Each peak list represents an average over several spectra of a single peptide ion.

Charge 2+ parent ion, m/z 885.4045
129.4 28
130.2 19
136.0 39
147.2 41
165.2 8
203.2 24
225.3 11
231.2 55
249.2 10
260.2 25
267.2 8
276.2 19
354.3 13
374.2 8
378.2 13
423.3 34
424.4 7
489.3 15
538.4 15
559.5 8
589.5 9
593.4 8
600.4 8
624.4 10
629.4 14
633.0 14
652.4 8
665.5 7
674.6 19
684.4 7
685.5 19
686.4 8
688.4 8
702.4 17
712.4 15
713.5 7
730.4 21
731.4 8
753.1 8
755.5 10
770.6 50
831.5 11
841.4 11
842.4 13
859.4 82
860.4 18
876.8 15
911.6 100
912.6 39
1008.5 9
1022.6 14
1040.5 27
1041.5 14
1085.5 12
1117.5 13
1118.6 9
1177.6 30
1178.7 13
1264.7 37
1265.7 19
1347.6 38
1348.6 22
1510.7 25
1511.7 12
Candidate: TEFQSHEPEFDYLK
How sure: secure, 99%
Lower-ranked matches: -
Molecular formula: C81H112N18O27
Calculated monoisotopic mass: 1768.7944 Da
Cleavages seen: 11 of 13
Residues whose order the peaks leave open: T1-E2, P8-E9
Marked peaks:
129.4 28 n/a
130.2 19 n/a
136.0 39 imm. Y
147.2 41 y1
165.2 8 n/a
203.2 24 a2
225.3 11 n/a
231.2 55 b2
249.2 10 n/a
260.2 25 y2
267.2 8 n/a
276.2 19 n/a
354.3 13 n/a
374.2 8 n/a
378.2 13 b3
423.3 34 y3
424.4 7 y3 M+1
489.3 15 b4-NH3
538.4 15 y4
559.5 8 n/a
589.5 9 y9²⁺
593.4 8 b5
600.4 8 n/a
624.4 10 n/a
629.4 14 n/a
633.0 14 y10²⁺
652.4 8 n/a
665.5 7 b11-H2O²⁺
674.6 19 b11²⁺
684.4 7 n/a
685.5 19 y5
686.4 8 y5 M+1
688.4 8 n/a
702.4 17 a6
712.4 15 b6-H2O
713.5 7 n/a
730.4 21 b6
731.4 8 b6 M+1
753.1 8 n/a
755.5 10 n/a
770.6 50 y12²⁺
831.5 11 n/a
841.4 11 b7-H2O
842.4 13 b7-NH3
859.4 82 b7
860.4 18 b7 M+1
876.8 15 precursor-H2O²⁺
911.6 100 y7
912.6 39 y7 M+1
1008.5 9 n/a
1022.6 14 y8-H2O
1040.5 27 y8
1041.5 14 y8 M+1
1085.5 12 b9
1117.5 13 n/a
1118.6 9 n/a
1177.6 30 y9
1178.7 13 y9 M+1
1264.7 37 y10
1265.7 19 y10 M+1
1347.6 38 b11
1348.6 22 b11 M+1
1510.7 25 b12
1511.7 12 b12 M+1

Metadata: The sample originates from Zea mays. Fragmentation technique: HCD. Fragment masses are of low resolution, good to about 0.5 m/z.